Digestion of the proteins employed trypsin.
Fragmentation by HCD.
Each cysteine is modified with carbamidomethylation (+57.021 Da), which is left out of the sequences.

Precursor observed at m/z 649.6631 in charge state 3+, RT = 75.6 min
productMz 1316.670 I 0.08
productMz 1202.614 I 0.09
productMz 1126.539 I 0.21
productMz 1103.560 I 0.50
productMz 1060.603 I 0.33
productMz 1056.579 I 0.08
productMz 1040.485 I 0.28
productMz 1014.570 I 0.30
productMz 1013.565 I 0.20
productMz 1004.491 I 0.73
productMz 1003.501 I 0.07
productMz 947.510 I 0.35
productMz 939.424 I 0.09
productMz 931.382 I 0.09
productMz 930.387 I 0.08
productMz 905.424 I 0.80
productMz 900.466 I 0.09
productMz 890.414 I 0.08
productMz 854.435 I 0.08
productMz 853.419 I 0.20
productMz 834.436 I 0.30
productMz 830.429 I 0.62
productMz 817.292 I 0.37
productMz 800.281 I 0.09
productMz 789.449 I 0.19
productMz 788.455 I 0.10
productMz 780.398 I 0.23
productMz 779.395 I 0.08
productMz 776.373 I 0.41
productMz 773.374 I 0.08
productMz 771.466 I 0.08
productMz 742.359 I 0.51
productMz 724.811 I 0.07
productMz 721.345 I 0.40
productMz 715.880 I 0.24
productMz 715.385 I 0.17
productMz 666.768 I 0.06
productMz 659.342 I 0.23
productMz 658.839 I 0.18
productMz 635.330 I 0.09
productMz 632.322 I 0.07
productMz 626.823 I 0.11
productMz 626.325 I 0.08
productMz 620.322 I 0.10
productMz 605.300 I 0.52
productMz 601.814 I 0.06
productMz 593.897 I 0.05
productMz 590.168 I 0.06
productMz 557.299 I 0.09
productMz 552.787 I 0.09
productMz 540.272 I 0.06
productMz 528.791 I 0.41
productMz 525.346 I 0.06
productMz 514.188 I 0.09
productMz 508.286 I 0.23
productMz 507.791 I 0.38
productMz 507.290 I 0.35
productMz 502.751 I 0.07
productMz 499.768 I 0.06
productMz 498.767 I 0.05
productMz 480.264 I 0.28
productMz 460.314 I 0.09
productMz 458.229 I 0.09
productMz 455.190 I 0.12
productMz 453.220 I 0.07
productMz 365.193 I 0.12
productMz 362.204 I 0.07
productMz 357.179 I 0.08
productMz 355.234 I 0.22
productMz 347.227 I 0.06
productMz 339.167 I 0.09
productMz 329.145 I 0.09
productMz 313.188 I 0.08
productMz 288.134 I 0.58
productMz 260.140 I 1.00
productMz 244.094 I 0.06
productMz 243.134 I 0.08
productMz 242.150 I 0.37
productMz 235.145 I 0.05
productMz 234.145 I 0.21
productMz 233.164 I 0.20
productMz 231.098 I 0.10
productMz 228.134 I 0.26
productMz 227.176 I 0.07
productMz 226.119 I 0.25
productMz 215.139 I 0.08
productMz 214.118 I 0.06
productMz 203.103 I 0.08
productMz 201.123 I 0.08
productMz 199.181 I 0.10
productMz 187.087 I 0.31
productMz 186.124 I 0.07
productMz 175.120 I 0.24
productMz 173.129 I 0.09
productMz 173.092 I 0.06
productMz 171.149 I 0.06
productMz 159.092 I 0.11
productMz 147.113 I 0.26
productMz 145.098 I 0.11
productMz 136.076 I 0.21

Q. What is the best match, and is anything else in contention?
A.
1. TWTELNVVVYHGSQASR - confident, 99%

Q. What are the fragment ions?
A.
| m/z | ion |
|---|---|
| 175.12 | y1 |
| 605.30 | y6 |
| 742.36 | y7 |
| 905.42 | y8 |
| 1004.49 | y9 |
| 502.75 | y9^2 |
| 1103.56 | y10 |
| 601.81 | y11^2 |
| 1316.67 | y12 |
| 658.84 | y12^2 |
| 715.39 | y13^2 |
| 830.43 | y15^2 |
| 288.13 | b2 |
| 260.14 | a2 |
| 313.19 | int. NVV |
| 339.17 | int. ELN-18 |
| 357.18 | int. ELN |
| 136.08 | imm(Y) |
| 159.09 | imm(W) |
| 659.34 | y12^2 M+1 |
| 715.88 | y13^2 M+1 |

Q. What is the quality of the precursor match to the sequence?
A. The error is +1.5 ppm, given a calculated m/z of 649.6622.

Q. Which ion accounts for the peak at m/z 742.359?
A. The signal at m/z 742.359 is annotated y7: the last 7 residues (HGSQASR), charge 1+.

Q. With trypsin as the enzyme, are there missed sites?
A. None were missed.

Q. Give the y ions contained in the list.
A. y1, y6, y7, y8, y9, y10, y11, y12, y13 and y15.